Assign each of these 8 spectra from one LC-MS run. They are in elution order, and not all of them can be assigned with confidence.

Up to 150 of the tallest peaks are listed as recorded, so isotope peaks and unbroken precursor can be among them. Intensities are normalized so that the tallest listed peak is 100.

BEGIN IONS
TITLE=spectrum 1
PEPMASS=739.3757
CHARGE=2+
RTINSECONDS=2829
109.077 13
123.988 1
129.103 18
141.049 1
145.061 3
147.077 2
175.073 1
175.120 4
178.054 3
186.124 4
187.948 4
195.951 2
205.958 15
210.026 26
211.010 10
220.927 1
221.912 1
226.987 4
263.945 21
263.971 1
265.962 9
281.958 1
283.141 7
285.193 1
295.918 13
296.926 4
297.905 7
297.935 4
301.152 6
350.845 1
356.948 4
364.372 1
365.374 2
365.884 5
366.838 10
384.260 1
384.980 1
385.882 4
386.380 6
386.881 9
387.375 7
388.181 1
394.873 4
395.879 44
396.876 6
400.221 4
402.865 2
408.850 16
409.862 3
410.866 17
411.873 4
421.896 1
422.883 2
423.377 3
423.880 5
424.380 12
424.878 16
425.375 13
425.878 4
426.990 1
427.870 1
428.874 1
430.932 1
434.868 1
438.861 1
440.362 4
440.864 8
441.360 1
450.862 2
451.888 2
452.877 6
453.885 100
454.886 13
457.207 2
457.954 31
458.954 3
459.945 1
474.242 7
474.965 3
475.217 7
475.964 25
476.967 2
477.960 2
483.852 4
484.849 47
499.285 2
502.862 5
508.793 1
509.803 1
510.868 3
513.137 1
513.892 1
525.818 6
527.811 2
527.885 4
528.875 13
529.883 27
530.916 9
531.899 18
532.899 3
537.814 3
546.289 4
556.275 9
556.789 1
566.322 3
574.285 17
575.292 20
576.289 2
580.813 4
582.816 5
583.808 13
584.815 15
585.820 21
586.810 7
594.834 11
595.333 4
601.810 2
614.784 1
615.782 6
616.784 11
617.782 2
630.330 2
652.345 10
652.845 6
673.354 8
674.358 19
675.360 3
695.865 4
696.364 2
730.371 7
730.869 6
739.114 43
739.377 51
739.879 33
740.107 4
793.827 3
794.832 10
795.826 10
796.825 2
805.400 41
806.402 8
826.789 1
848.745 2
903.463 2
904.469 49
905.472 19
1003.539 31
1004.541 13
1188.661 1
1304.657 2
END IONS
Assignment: SSN[Deamidated]GKVVMVTGGANR (very strong)
Theoretical neutral mass: 1476.7355 Da | Share of listed intensity explained: 31% | Backbone bonds with an ion: 11 of 14 | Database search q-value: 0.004 | Measured neutral mass: 1476.737 Da
Assigned peaks:
147.077,a2
175.073,b2
175.120,y1
285.193,GKV internal
301.152,N[Deamidated]GK internal
384.260,GKVV internal
388.181,SN[Deamidated]GK internal
400.221,N[Deamidated]GKV internal
457.207,b5-H2O
474.242,y5
475.217,b5
546.289,a6
556.275,b6-H2O
566.322,y11++
574.285,b6
575.292,y6
594.834,y12++
595.333,y12++ 13C
652.345,y13++
652.845,y13++ 13C
673.354,b7
674.358,y7
675.360,y7 13C
695.865,y14++
696.364,y14++ 13C
730.371,p-H2O++
730.869,p-H2O++ 13C
739.377,p++
739.879,p++ 13C
805.400,y8
806.402,y8 13C
903.463,b9
904.469,y9
905.472,y9 13C
1003.539,y10
1004.541,y10 13C
1188.661,y12

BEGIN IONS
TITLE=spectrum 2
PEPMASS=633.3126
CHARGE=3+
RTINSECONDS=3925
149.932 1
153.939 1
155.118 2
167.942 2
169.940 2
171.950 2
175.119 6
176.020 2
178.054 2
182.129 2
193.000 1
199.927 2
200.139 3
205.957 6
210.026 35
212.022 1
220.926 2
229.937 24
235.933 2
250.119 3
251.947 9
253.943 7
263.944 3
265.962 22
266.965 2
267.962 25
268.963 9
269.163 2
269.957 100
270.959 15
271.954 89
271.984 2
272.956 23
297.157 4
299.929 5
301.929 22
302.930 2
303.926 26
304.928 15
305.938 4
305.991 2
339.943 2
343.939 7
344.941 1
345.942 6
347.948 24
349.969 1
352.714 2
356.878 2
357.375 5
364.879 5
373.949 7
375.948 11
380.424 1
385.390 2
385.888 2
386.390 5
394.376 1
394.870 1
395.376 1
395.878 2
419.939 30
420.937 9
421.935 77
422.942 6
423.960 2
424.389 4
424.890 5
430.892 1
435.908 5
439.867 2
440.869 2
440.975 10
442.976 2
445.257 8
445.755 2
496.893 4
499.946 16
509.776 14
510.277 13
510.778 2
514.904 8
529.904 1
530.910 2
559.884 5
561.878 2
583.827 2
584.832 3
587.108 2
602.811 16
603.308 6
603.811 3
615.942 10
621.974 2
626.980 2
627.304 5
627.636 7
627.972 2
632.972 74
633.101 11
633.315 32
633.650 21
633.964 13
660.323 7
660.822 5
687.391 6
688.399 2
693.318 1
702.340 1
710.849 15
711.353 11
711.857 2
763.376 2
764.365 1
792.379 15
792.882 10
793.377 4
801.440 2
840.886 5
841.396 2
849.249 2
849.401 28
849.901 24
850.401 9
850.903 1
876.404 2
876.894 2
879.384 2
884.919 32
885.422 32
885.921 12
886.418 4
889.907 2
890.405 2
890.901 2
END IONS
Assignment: KANYTDADEANPYRLR isolated at M+1 (very strong)
Theoretical neutral mass: 1895.9126 Da | Share of listed intensity explained: 26% | Backbone bonds with an ion: 11 of 15 | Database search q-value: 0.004 | Measured neutral mass: 1896.916 Da (M+1 peak)
Assigned peaks:
175.119,y1
182.129,b2-H2O
200.139,b2
297.157,b3-NH3
352.714,y5++
445.257,y7++
445.755,y7++ 13C
509.776,y8++
510.277,y8++ 13C
510.778,y8++ 13C2
602.811,y10++
603.308,y10++ 13C
603.811,y10++ 13C2
626.980,p-H2O+++
627.304,p-NH3+++
627.636,p-NH3+++ 13C
627.972,p-NH3+++ 13C2
660.323,y11++
660.822,y11++ 13C
687.391,y5-NH3
688.399,y5-NH3 13C
693.318,b6
702.340,y12-NH3++
710.849,y12++
711.353,y12++ 13C
711.857,y12++ 13C2
764.365,b7
792.379,y13++
792.882,y13++ 13C
793.377,y13++ 13C2
801.440,y6-NH3
840.886,y14-NH3++
841.396,y14-NH3++ 13C
849.401,y14++
849.901,y14++ 13C
850.401,y14++ 13C2
850.903,y14++ 13C3
876.404,y15-NH3++
879.384,b8
884.919,y15++
885.422,y15++ 13C
885.921,y15++ 13C2
886.418,y15++ 13C3

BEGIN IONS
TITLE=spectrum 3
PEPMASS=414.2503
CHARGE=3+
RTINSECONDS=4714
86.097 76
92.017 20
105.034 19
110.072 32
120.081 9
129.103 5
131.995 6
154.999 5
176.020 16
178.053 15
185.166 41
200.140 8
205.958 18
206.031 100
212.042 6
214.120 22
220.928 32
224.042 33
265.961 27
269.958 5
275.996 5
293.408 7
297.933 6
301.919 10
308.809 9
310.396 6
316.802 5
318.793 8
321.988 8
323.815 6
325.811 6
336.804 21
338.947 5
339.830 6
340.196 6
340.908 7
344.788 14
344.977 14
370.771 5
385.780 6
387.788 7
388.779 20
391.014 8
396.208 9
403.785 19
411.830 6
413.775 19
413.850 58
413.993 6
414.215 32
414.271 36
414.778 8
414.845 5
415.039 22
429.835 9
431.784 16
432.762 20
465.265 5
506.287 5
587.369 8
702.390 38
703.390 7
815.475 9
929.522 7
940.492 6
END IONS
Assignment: IVVNLN[Deamidated]GRLNK (weak)
Measured neutral mass: 1239.729 Da
Assigned peaks:
86.097,Imm-L/I
129.103,y1-H2O
185.166,a2
465.265,y8++
506.287,y9-NH3++
587.369,y5
702.390,y6
703.390,y6 13C
815.475,y7
929.522,y8

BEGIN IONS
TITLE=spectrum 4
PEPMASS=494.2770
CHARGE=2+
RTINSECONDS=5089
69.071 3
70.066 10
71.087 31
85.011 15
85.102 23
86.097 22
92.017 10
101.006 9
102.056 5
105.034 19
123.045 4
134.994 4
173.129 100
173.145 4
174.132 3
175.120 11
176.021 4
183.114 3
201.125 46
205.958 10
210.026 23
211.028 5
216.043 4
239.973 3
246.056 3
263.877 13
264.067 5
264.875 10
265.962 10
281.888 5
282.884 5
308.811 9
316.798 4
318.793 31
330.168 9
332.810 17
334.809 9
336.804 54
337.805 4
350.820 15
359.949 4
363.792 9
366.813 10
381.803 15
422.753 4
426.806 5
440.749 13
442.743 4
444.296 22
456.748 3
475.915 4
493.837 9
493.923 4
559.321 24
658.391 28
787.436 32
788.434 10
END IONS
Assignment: SLEVN[Deamidated]GLVR (very strong)
Theoretical neutral mass: 986.5397 Da | Share of listed intensity explained: 41% | Backbone bonds with an ion: 5 of 8 | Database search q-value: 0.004 | Measured neutral mass: 986.539 Da
Assigned peaks:
86.097,Imm-L/I
102.056,Imm-E
173.129,a2
174.132,a2 13C
175.120,y1
183.114,b2-H2O
201.125,b2
330.168,b3
444.296,y4
559.321,y5
658.391,y6
787.436,y7
788.434,y7 13C

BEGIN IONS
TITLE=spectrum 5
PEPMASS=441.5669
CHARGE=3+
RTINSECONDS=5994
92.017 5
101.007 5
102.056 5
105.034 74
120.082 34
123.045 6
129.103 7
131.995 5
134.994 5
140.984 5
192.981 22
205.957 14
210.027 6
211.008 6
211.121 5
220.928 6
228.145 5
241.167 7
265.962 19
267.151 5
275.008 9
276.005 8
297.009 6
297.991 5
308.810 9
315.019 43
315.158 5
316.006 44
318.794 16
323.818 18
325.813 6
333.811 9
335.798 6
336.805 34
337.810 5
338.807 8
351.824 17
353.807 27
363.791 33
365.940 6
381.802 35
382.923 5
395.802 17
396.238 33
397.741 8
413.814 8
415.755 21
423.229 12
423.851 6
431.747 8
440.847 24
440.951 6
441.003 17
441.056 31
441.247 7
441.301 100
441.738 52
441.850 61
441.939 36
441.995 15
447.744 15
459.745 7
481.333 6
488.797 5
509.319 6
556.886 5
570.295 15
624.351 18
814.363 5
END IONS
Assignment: ARPALDEFFEK (strong)
Theoretical neutral mass: 1321.6667 Da | Share of listed intensity explained: 13% | Backbone bonds with an ion: 6 of 10 | Measured neutral mass: 1321.679 Da
Assigned peaks:
102.056,Imm-E
120.082,Imm-F
129.103,y1-H2O
211.121,b2-NH3
228.145,b2
396.238,b4
423.229,y3
509.319,b5
570.295,y4
624.351,b6
814.363,y6

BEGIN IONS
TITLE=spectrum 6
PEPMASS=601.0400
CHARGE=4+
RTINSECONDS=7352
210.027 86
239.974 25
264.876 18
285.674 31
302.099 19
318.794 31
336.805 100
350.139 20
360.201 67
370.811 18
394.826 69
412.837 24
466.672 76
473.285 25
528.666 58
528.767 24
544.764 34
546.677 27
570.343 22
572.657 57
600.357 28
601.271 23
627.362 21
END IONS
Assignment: GLHSESYFSQKEESYGPLGQR isolated at M+2 (weak)
Measured neutral mass: 2400.131 Da (M+2 peak)
Assigned peaks:
285.674,y5++
360.201,y3
473.285,y4
570.343,y5
627.362,y6

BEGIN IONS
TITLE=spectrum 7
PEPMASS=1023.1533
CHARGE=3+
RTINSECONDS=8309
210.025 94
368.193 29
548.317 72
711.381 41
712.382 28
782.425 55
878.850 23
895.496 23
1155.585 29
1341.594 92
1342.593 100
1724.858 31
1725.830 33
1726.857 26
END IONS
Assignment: SIVC[Carbamidomethyl]HVADEC[Carbamidomethyl]GIPAAQAMEMIAYPLYR isolated at M+2 (weak)
Measured neutral mass: 3066.438 Da (M+2 peak)
Assigned peaks:
368.193,PAAQ internal
548.317,y4
711.381,y5
712.382,y5 13C
782.425,y6
895.496,y7
1155.585,y9
1341.594,b12
1342.593,b12 13C
1724.858,y15

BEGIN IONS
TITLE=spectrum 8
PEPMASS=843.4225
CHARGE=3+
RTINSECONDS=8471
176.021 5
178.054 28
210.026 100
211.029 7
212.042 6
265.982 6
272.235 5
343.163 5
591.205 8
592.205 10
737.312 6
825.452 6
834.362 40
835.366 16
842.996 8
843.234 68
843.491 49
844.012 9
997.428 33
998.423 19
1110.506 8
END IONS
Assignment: TSVAVFENILNDLIYPC[Carbamidomethyl]DVMGR isolated at M+2 (weak)
Measured neutral mass: 2527.246 Da (M+2 peak)
Assigned peaks:
343.163,LND internal
737.312,y6
834.362,y7
835.366,y7 13C
997.428,y8
998.423,y8 13C
1110.506,y9

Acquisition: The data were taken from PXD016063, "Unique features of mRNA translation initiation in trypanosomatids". Species listed for the study: Leishmania tarentolae and Trypanosoma cruzi strain CL Brener. The study determines the cryo-EM structure of the 43S pre-initiation complex from Trypanosoma cruzi and compares features with mammals. Mass spectrometry identified the protein composition of purified initiation complexes, including a kinetoplastid-specific DDX60-like helicase. Enzyme used for proteolysis: trypsin. The measurements were made on Q Exactive.